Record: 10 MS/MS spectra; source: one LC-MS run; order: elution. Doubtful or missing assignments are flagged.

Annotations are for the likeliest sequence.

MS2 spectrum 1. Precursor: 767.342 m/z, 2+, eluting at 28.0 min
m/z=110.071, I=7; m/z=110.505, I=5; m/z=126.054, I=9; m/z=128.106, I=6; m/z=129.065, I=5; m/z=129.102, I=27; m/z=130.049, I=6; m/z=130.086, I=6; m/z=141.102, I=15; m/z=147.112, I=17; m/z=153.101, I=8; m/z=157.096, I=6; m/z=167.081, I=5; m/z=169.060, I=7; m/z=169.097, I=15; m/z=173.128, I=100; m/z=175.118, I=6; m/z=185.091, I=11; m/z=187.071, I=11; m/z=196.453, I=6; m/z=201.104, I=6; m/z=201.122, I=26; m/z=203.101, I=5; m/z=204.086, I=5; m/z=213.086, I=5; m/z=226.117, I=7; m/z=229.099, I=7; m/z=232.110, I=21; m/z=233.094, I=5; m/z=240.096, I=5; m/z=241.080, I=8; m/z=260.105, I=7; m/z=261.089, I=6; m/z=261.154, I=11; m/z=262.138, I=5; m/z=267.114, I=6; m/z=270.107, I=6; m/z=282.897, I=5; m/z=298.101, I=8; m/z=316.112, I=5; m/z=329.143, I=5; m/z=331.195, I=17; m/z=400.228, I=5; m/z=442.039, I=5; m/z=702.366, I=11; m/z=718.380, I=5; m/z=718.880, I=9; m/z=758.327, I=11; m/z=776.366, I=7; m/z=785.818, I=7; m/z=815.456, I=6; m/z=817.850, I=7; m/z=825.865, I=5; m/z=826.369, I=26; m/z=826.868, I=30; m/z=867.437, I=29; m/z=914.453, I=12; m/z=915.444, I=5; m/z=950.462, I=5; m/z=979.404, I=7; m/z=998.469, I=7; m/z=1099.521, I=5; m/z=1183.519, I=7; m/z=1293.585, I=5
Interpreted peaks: y8 = 867.44, parent-H2O++ = 758.33, y9 = 998.47, b2 = 261.09, y1 = 175.12, y10 = 1099.52, y3 = 400.23, a2 = 233.09
Shortlist:
1) EMSSTMPGGQQPQR	90%
Order not fixed by the main ion series: E1-M2, P7-Q11, P12-Q13

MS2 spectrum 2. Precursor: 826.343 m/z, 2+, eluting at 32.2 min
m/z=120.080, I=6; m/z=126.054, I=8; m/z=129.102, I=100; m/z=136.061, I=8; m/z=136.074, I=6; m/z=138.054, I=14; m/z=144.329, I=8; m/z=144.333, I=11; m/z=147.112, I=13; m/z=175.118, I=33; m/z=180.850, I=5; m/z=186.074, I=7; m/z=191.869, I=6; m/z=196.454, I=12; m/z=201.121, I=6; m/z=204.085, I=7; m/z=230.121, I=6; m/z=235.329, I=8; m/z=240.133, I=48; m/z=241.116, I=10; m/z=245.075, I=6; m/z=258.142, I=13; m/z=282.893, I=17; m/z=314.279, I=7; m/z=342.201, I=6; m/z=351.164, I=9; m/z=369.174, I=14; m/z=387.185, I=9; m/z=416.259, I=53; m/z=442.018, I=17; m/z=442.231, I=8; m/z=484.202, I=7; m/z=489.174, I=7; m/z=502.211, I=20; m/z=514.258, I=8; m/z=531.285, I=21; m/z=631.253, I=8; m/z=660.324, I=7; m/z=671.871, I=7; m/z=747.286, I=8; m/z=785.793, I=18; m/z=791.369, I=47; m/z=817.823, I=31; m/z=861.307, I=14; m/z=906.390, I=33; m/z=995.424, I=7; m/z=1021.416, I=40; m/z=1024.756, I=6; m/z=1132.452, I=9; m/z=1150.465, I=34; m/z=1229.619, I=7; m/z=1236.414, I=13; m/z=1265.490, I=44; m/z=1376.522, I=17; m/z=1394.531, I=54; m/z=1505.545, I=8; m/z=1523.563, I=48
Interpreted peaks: y11 = 1394.53, y3 = 416.26, b2-H2O = 240.13, y12 = 1523.56, y6 = 791.37, y10 = 1265.49, y8 = 1021.42, y9 = 1150.47, y1 = 175.12, y7 = 906.39, parent-NH3++ = 817.82, y4 = 531.29, b4 = 502.21, y11-H2O = 1376.52, b7 = 861.31, b3-H2O = 369.17, b2 = 258.14, b10 = 1236.41, b2-NH3 = 241.12, y9-H2O = 1132.45, b3 = 387.19, y4-NH3 = 514.26, b5 = 631.25, b4-H2O = 484.20, y5 = 660.32, int ED = 245.08
Shortlist:
1) KEEDEDDMEDLQR	99%
Order not fixed by the main ion series: L11-Q12

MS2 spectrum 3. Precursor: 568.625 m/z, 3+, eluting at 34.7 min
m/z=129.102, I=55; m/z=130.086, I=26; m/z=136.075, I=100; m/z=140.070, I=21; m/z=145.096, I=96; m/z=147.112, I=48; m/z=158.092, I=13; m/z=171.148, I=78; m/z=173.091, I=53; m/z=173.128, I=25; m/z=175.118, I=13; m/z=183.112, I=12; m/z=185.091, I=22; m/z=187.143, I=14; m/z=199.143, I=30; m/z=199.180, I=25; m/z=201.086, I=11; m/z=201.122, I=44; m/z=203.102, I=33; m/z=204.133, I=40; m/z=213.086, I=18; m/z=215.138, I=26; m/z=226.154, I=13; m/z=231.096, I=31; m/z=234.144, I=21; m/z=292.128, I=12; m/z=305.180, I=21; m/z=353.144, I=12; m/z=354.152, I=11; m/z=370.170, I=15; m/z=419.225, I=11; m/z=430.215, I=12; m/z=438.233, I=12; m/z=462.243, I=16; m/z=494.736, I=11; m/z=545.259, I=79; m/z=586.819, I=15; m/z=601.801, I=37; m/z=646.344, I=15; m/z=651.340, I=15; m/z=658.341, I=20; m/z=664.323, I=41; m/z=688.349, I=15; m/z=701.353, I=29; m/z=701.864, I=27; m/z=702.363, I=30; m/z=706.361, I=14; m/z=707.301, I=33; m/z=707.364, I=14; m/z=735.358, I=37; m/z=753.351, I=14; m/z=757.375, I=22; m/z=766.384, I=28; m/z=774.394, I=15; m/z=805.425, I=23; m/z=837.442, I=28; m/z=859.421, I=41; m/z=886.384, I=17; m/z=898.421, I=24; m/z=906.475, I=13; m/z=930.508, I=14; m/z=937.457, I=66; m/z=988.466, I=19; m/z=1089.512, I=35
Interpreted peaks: a2 = 145.10, y1-H2O = 129.10, b2 = 173.09, y1 = 147.11, y12++ M+1 = 702.36, y13++ = 766.38, y12++ = 701.86, y1-NH3 = 130.09, y13-H2O++ = 757.38, y2 = 234.14, y3 = 305.18, y11++ = 651.34, y10++ = 586.82, y8 = 930.51
Shortlist:
1) TAETEELNNRLQASK	99%
Order not fixed by the main ion series: T1-A2, E6-L7, N8-Q12

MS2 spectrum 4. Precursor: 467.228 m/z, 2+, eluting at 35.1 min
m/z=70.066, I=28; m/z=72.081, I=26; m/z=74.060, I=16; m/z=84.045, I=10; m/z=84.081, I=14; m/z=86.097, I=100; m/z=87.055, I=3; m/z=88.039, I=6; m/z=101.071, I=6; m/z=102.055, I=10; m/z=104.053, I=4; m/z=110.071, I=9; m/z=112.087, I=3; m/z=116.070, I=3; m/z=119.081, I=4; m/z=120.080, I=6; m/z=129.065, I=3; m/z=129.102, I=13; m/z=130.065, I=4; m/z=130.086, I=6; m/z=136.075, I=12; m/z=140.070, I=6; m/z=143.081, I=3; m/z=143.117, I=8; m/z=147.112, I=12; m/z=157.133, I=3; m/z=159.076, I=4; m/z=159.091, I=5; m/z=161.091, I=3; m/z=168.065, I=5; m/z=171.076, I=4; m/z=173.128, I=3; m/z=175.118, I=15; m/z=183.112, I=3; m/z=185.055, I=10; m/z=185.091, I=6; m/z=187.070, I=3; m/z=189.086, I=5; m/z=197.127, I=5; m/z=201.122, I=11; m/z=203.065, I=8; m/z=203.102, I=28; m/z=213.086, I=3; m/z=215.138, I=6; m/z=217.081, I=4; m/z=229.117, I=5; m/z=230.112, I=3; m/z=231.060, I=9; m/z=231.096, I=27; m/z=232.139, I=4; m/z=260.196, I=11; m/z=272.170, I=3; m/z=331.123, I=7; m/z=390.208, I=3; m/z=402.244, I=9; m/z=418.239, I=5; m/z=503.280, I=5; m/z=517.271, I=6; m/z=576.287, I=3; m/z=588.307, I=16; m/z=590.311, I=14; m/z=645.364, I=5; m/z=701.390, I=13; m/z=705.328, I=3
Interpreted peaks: imm(L/I) = 86.10, y6 = 590.31, imm(K-NH3) = 84.08, y1-H2O = 129.10, y1 = 147.11, y2 = 260.20, b2 = 231.06, a2 = 203.07, int SGAD = 331.12, a1 = 88.04, y1-NH3 = 130.09, y5 = 503.28
Shortlist:
1) DDLSGADIK	75%
2) LDEWTNR	20%
The evidence is split between these peptides.
Likely co-fragmented peptide: TEIADLNR, 2+, precursor 466.25. Ions: y1 = 175.12, b2 = 231.10, y3 = 402.24, y4 = 517.27, y5 = 588.31, y6 = 701.39

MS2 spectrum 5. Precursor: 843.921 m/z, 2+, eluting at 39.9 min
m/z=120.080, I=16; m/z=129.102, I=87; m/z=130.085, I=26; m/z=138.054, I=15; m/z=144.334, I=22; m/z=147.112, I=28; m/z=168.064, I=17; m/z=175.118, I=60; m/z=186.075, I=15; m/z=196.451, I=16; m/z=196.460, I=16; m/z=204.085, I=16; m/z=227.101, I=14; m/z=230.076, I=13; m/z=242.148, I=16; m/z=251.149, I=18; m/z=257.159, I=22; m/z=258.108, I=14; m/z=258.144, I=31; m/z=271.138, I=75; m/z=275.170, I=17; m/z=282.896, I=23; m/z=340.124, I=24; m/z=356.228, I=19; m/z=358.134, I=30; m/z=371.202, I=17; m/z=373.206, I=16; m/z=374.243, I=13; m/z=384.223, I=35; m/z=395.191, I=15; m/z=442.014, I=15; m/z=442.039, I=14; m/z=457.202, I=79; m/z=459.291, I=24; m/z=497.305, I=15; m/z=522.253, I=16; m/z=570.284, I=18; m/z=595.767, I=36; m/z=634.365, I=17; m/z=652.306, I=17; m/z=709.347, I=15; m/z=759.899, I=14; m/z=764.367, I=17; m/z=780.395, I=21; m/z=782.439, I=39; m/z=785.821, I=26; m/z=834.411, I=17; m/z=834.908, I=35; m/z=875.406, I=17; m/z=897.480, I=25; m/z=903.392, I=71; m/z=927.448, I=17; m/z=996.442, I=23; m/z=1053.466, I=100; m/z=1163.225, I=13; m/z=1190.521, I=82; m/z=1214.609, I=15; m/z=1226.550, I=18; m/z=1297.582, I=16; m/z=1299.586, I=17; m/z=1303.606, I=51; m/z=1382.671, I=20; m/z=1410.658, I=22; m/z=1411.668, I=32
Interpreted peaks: y11 = 1053.47, y12 = 1190.52, b3 = 271.14, y1 = 175.12, y13 = 1303.61, y12++ = 595.77, b4 = 384.22, parent-H2O++ = 834.91, y10 = 996.44, a4 = 356.23, y13++ = 652.31, b6 = 634.37, y15-NH3++ = 764.37, imm(F) = 120.08, b5 = 497.31
Shortlist:
1) AAQILHGGGTFSNSGNR	90%
Order not fixed by the main ion series: A1-Q3, G8-N16

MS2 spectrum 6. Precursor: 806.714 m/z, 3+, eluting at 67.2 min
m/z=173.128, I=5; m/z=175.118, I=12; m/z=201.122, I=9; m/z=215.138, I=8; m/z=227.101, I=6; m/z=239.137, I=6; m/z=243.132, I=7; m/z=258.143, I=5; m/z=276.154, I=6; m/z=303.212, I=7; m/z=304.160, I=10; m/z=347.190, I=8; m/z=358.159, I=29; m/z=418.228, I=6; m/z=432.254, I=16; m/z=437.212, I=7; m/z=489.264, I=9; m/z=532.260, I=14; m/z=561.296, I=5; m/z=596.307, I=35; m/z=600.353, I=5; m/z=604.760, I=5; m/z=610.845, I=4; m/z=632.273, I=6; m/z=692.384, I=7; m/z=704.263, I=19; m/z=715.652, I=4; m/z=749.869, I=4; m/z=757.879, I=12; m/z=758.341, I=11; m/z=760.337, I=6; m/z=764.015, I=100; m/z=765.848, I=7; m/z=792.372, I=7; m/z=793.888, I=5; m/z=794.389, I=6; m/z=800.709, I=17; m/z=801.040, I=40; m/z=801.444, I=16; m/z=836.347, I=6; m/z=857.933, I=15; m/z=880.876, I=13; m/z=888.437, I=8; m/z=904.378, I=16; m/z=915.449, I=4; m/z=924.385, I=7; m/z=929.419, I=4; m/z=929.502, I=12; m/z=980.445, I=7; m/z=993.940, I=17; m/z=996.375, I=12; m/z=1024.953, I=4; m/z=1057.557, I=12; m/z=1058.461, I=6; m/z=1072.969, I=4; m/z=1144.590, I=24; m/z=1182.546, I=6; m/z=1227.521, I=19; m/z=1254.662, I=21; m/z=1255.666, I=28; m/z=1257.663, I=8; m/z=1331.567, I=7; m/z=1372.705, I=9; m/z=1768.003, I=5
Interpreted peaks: parent-NH3+++ = 801.04, y9++ = 596.31, b6 = 704.26, b11 = 1227.52, b17++ = 993.94, parent-H2O+++ = 800.71, y3 = 432.25, b8 = 904.38, y14++ = 857.93, y12++ = 757.88, y7 = 888.44, b13++ = 765.85, y2 = 303.21, b18++ = 1058.46, y4 = 561.30, b16++ = 929.42, y15++ = 915.45
Shortlist:
1) MGERDDSLPPEFRPTEEERK	90%
Order not fixed by the main ion series: M1-D5, S7-L8, P9-E11, F12-R13, P14-E16, R19-K20

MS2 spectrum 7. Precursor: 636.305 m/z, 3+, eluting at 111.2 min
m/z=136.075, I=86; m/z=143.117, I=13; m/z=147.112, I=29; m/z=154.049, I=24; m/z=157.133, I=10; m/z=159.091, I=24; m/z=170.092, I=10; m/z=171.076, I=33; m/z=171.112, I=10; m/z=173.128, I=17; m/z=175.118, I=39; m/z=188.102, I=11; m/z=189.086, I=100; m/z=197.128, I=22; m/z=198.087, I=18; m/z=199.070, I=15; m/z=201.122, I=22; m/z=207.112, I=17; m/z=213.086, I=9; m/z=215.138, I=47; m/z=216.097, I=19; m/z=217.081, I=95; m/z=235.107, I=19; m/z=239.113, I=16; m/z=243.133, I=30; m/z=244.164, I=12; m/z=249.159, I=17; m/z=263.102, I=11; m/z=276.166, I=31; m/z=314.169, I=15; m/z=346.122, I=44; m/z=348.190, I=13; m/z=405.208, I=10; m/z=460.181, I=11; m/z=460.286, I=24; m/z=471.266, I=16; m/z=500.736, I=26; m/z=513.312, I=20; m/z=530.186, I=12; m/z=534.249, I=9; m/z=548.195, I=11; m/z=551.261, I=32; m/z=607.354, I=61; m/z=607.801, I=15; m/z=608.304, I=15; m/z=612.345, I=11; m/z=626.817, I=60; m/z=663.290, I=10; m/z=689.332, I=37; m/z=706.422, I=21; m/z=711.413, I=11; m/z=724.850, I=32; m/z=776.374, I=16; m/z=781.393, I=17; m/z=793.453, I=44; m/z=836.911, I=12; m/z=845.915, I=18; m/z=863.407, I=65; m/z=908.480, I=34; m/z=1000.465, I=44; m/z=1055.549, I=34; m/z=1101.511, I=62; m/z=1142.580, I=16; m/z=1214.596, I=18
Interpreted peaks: a2 = 189.09, b2 = 217.08, imm(Y) = 136.08, y7 = 863.41, y9 = 1101.51, int IT = 215.14, y8 = 1000.47, b3 = 346.12, y1 = 175.12, y11++ = 689.33, y12++ = 724.85, y9++ = 551.26, y2 = 276.17, int EL = 243.13, y8++ = 500.74, int IT-H2O = 197.13, int SL = 201.12, int AY = 235.11, y10 = 1214.60, y14++ = 845.92, y13++ = 781.39, int SL-CO = 173.13, int AY-CO = 207.11, y6 = 776.37, int TH = 239.11, int ELA = 314.17, y10++ M+1 = 608.30, y10++ = 607.80, b2-H2O = 199.07, int LAY = 348.19, y14-H2O++ = 836.91, y5 = 663.29, y3 = 405.21, y4 = 534.25
Shortlist:
1) SEELAYITHSLEEETR	99%
Order not fixed by the main ion series: S1-E2

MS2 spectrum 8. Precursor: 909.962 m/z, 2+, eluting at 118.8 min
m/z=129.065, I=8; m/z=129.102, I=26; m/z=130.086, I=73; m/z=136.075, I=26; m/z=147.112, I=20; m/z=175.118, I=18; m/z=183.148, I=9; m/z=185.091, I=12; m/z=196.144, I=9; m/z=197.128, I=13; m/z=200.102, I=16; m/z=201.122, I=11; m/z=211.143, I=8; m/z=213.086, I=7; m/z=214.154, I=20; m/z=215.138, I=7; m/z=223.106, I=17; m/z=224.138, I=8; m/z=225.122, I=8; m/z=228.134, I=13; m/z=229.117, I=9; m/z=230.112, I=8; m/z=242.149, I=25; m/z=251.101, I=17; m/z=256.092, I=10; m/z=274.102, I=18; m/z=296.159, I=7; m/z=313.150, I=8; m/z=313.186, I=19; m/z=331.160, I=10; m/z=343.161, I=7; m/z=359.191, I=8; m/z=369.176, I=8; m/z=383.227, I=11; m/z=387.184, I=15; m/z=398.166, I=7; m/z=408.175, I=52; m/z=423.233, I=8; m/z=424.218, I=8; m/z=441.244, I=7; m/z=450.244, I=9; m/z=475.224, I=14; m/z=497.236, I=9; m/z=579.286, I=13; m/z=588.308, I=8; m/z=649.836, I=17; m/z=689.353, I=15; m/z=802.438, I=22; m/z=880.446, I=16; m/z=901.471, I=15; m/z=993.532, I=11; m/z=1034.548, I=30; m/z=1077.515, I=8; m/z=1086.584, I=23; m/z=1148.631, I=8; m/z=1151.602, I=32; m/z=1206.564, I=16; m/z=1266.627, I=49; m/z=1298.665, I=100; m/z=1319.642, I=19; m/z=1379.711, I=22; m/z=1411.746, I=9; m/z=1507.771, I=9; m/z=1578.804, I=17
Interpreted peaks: y1-NH3 = 130.09, y1-H2O = 129.10, y1 = 147.11, y11 = 1319.64, b3 = 274.10, y10 = 1206.56, b4 = 387.18, b3-H2O = 256.09, b4-H2O = 369.18, y9 = 1077.52, a4 = 359.19
Shortlist:
1) ASDLLLEQC(cam)ASLEELK	90%
Order not fixed by the main ion series: A1-D3, Q8-L15

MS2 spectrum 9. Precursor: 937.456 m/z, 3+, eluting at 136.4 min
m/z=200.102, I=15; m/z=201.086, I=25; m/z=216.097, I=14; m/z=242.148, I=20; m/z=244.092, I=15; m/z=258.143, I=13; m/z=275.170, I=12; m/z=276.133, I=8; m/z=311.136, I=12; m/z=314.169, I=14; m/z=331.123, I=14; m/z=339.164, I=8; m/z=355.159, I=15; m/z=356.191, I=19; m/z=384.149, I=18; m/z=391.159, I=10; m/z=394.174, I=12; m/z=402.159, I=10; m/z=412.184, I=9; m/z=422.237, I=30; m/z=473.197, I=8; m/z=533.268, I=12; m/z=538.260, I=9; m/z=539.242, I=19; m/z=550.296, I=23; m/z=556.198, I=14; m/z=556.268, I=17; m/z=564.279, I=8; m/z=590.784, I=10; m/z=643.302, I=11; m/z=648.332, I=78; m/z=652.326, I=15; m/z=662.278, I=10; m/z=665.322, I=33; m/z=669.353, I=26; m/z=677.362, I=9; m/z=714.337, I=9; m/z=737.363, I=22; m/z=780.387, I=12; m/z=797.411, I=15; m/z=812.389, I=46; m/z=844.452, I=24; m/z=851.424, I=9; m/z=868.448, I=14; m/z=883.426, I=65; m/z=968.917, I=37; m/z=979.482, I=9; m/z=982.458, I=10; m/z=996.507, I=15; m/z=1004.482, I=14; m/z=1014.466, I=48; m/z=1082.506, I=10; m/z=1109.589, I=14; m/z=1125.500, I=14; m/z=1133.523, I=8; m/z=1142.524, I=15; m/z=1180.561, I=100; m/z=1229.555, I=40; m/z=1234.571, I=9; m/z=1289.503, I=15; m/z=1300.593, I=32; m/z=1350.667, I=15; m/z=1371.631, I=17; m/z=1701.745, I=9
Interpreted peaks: y7 = 883.43, y8 = 1014.47, y6 = 812.39, y10 = 1229.56, y5 = 665.32, y11 = 1300.59, y3 = 422.24, b6 = 669.35, b2 = 201.09, y4 = 550.30, int IQ = 242.15, int IQN = 356.19, b5-NH3 = 539.24, b5 = 556.27, y12 = 1371.63, b9 = 996.51, y9 = 1142.52, int QA = 200.10, int DQ = 244.09, b6-NH3 = 652.33, b7 = 797.41, b10 = 1109.59, b8 = 868.45, b3 = 314.17, y9-NH3 = 1125.50, int SDQ = 331.12, int SQ = 216.10, y2-NH3 = 258.14, b7-NH3 = 780.39, y4-NH3 = 533.27, y2 = 275.17, int FDQ = 391.16, int SDQA = 402.16, b8-NH3 = 851.42, b9-NH3 = 979.48, b5-H2O = 538.26, y15 = 1701.75, int QF = 276.13
Shortlist:
1) AEIQNLQAQISDQAASQMAFDQFQK	99%
Order not fixed by the main ion series: A1-E2, Q4-N5, S11-Q13, Q24-K25
Likely co-fragmented peptide: YFTLGLPTGSTPLGC(cam)YK, 2+, precursor 937.97. Ions: b2 = 311.14, b3 = 412.18, y6 = 737.36, y9 = 982.46, y11 = 1180.56, y13 = 1350.67

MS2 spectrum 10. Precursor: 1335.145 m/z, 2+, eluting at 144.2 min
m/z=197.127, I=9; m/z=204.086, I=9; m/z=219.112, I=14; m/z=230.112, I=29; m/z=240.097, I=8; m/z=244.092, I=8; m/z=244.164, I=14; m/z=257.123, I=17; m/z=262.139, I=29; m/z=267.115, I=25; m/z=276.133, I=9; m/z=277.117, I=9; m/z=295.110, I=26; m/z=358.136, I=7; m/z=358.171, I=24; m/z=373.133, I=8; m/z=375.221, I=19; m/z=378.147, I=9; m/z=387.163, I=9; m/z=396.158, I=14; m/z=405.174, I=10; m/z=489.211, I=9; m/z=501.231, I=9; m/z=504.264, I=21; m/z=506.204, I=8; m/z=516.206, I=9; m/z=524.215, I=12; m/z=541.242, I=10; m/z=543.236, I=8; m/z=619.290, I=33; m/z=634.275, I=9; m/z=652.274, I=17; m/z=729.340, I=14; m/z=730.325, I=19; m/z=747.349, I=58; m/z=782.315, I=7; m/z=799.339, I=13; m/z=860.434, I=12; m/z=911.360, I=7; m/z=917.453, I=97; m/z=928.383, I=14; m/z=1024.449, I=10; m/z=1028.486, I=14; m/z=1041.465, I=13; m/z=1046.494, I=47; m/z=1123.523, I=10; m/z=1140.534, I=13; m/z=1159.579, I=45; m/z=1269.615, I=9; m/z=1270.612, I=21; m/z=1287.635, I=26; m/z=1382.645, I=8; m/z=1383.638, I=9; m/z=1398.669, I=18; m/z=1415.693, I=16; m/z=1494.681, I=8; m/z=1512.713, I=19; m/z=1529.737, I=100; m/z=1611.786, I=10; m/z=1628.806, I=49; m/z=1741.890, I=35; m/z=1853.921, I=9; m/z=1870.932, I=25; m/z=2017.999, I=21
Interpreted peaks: y13 = 1529.74, y8 = 917.45, y6 = 747.35, y14 = 1628.81, y9 = 1046.49, y10 = 1159.58, y15 = 1741.89, y5 = 619.29, y2 = 262.14, int TQ = 230.11, y11 = 1287.64, b2 = 295.11, y16 = 1870.93, a2 = 267.12, int TQQ = 358.17, y11-NH3 = 1270.61, y4 = 504.26, y17 = 2018.00, y3 = 375.22, y6-NH3 = 730.33, y13-NH3 = 1512.71, y12-NH3 = 1398.67, int QQ = 257.12, b5 = 652.27, y12 = 1415.69, y6-H2O = 729.34, b3 = 396.16, b7 = 928.38, y9-H2O = 1028.49, b6 = 799.34, b9 = 1140.53, b8 = 1041.47, y7 = 860.43, b4 = 524.22, int QFE = 405.17, b8-NH3 = 1024.45, y14-NH3 = 1611.79, int QF = 276.13, int QFE-H2O = 387.16, b11 M+1 = 1383.64, b3-H2O = 378.15, int MTQQ = 489.21, int FE = 277.12, int QDE = 373.13, b4-H2O = 506.20, int QD = 244.09, b11 = 1382.65, b6-NH3 = 782.32, b7-NH3 = 911.36
Shortlist:
1) YMTQQFELVNQQLEGIQDEIDK	99%
Order not fixed by the main ion series: Y1-M2, D21-K22

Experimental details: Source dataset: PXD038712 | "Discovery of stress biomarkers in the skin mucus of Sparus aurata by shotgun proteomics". Origin (species): Sparus aurata. Recorded for this sample: material: skin mucus; treatment: hypoxia. The digesting enzyme was trypsin. Mass spectrometer used: Q Exactive.